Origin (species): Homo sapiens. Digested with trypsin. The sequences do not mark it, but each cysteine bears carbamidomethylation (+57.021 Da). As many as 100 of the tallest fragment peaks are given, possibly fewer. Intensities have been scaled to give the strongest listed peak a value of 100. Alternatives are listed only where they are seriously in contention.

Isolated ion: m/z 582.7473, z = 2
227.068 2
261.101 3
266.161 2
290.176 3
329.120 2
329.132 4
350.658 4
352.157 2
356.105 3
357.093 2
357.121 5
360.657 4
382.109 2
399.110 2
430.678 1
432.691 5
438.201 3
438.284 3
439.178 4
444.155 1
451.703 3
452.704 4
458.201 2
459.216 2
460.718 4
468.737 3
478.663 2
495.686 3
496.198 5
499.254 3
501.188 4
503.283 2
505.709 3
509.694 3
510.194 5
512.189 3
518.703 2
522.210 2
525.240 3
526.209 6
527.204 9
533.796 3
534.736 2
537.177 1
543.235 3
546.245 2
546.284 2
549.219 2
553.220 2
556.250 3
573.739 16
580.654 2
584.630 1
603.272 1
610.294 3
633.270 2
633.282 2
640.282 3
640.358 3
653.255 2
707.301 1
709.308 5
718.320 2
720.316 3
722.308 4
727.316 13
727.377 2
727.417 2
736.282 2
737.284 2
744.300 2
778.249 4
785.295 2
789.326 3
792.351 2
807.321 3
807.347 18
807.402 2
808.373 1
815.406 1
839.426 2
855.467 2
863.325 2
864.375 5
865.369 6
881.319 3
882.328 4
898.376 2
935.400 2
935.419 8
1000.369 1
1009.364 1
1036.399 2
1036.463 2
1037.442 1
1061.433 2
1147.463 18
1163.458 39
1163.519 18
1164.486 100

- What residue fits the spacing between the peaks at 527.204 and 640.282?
  The match is leucine or isoleucine (L/I): gap 113.078, residue mass 113.084.

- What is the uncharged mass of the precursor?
  1163.480 Da = 2 × (m/z − 1.00728).

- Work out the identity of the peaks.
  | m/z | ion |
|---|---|
| 527.204 | y3 |
| 640.282 | y4 |
| 727.316 | y5 |
| 864.375 | y6 |
| 432.691 | y6^2 |
| 935.419 | y7 |
| 881.319 | b7 |
| 509.694 | b8^2 |
| 266.161 | y2-H2O |
| 709.308 | y5-H2O |
| 1000.369 | b8-H2O |
| 573.739 | parent-H2O^2 |
| 1164.486 | parent |
| 882.328 | b7+i |

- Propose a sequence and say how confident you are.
  NDAHSLY[Phospho]HK
How sure: secure

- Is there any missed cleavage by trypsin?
  The peptide contains none.